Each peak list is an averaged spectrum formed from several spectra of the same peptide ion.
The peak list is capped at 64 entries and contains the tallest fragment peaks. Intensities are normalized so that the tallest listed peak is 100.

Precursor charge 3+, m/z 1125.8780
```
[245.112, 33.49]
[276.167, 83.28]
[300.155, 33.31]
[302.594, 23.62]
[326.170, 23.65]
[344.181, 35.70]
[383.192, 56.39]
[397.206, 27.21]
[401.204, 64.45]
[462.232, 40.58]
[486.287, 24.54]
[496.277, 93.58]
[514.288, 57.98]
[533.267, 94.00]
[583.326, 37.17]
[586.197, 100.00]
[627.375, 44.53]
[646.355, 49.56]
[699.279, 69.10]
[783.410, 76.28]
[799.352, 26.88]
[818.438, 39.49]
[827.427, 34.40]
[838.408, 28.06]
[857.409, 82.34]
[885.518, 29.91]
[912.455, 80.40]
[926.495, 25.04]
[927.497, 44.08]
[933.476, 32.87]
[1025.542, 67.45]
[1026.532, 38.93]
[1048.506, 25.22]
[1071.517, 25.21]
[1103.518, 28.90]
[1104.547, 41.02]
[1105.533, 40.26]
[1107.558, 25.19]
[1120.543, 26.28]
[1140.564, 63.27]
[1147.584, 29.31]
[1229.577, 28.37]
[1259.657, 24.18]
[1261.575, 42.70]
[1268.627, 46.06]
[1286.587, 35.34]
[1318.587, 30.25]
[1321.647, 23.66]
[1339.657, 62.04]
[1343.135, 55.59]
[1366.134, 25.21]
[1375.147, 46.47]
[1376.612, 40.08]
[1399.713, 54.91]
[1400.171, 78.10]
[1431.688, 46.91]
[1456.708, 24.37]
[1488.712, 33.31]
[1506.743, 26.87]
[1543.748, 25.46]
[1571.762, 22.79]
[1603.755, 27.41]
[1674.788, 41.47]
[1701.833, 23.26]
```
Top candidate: AVETLILDEADRM(ox)LDMGFAQDIEHIAGETR
Estimated probability: 0.90
Could also be: AVETLILDEADRMLDM(ox)GFAQDIEHIAGETR (prob. 0.10)
Modifications: oxidation on M13; Bond coverage: 18 of 29; Protein: ATP-dependent RNA helicase SrmB (srmB, P21507); Taxon: Escherichia coli; Residues the ladder does not order: A1-E3, D8-D11, R12-D15, G17-F18, G27-E28, T29-R30
Assigned peaks (top candidate): 276.17 -> y2; 300.16 -> b3; 326.17 -> int ETL-H2O; 344.18 -> int ETL; 383.19 -> b4-H2O; 401.20 -> b4; 462.23 -> y4; 486.29 -> a5; 496.28 -> b5-H2O; 514.29 -> b5; 533.27 -> y5; 627.38 -> b6; 646.36 -> y6; 783.41 -> y7; 912.46 -> y8; 1025.54 -> y9; 1026.53 -> y9 isotope; 1071.52 -> y19-CH4SO++; 1103.52 -> y19++; 1104.55 -> p-CH4SO+++; 1140.56 -> y10; 1268.63 -> y11; 1286.59 -> y23-CH4SO++; 1318.59 -> y23++; 1321.65 -> y12-H2O; 1339.66 -> y12; 1343.14 -> y24-CH4SO++; 1366.13 -> y24-H2O++; 1375.15 -> y24++; 1431.69 -> y25++; 1456.71 -> b13-NH3; 1543.75 -> y14; 1674.79 -> y15; 1701.83 -> b15

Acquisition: This sample is of Escherichia coli origin. Fragment ions were generated by HCD.